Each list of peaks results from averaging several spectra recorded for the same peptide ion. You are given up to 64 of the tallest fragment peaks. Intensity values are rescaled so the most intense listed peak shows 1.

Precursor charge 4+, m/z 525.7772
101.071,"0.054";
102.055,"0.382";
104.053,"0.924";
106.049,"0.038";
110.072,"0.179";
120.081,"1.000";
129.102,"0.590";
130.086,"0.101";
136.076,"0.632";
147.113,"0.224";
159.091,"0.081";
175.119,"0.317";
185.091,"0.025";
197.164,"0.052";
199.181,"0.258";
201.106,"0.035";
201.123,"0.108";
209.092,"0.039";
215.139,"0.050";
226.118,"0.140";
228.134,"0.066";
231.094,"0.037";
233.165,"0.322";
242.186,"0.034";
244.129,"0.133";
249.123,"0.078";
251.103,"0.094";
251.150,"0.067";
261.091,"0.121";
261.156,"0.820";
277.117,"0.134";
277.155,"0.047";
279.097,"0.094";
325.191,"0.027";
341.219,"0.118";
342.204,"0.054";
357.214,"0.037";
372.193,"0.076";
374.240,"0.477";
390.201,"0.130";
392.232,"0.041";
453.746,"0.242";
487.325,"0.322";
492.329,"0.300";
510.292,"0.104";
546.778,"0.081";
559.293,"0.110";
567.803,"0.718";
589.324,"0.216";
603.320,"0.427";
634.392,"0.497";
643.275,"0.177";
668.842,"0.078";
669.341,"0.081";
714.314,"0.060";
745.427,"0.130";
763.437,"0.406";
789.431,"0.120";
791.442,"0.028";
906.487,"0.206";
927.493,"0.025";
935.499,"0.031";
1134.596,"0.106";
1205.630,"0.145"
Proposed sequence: KIIHPMGEIDAMEFLIN[Deamidated]K [very likely]
Modified residues: deamidation on N17; Formula: C95H154N22O27S2; Monoisotopic mass: 2099.0795 Da; Matched intensity: 55%; Backbone bonds with an ion: 8 of 17; Protein match: Transcription termination factor Rho (rho, P0AG30); Protein's organism: Escherichia coli; Order not fixed by the main ion series: K1-I2, I3-H4, P5-E8, E13-N17
Ion assignments:
101.071,"0.054" n/a;
102.055,"0.382" imm. E;
104.053,"0.924" imm. M;
106.049,"0.038" n/a;
110.072,"0.179" imm. H;
120.081,"1.000" imm. F;
129.102,"0.590" y1-H2O;
130.086,"0.101" y1-NH3;
136.076,"0.632" n/a;
147.113,"0.224" y1;
159.091,"0.081" n/a;
175.119,"0.317" n/a;
185.091,"0.025" n/a;
197.164,"0.052" n/a;
199.181,"0.258" n/a;
201.106,"0.035" n/a;
201.123,"0.108" n/a;
209.092,"0.039" n/a;
215.139,"0.050" n/a;
226.118,"0.140" n/a;
228.134,"0.066" n/a;
231.094,"0.037" n/a;
233.165,"0.322" n/a;
242.186,"0.034" b2;
244.129,"0.133" y2-H2O;
249.123,"0.078" n/a;
251.103,"0.094" n/a;
251.150,"0.067" n/a;
261.091,"0.121" n/a;
261.156,"0.820" n/a;
277.117,"0.134" n/a;
277.155,"0.047" n/a;
279.097,"0.094" n/a;
325.191,"0.027" n/a;
341.219,"0.118" n/a;
342.204,"0.054" internal LIN[Deamidated];
357.214,"0.037" y3-H2O;
372.193,"0.076" internal EFL-H2O;
374.240,"0.477" internal FLI;
390.201,"0.130" internal EFL;
392.232,"0.041" n/a;
453.746,"0.242" b8^2+;
487.325,"0.322" n/a;
492.329,"0.300" b4;
510.292,"0.104" b9^2+;
546.778,"0.081" n/a;
559.293,"0.110" b10-NH3^2+;
567.803,"0.718" b10^2+;
589.324,"0.216" n/a;
603.320,"0.427" b11^2+;
634.392,"0.497" n/a;
643.275,"0.177" internal PMGEID;
668.842,"0.078" b12^2+;
669.341,"0.081" b12^2+ M+1;
714.314,"0.060" n/a;
745.427,"0.130" n/a;
763.437,"0.406" n/a;
789.431,"0.120" n/a;
791.442,"0.028" n/a;
906.487,"0.206" b8;
927.493,"0.025" n/a;
935.499,"0.031" n/a;
1134.596,"0.106" b10;
1205.630,"0.145" b11

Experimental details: Sample source (organism): Escherichia coli. Fragmentation was done with HCD.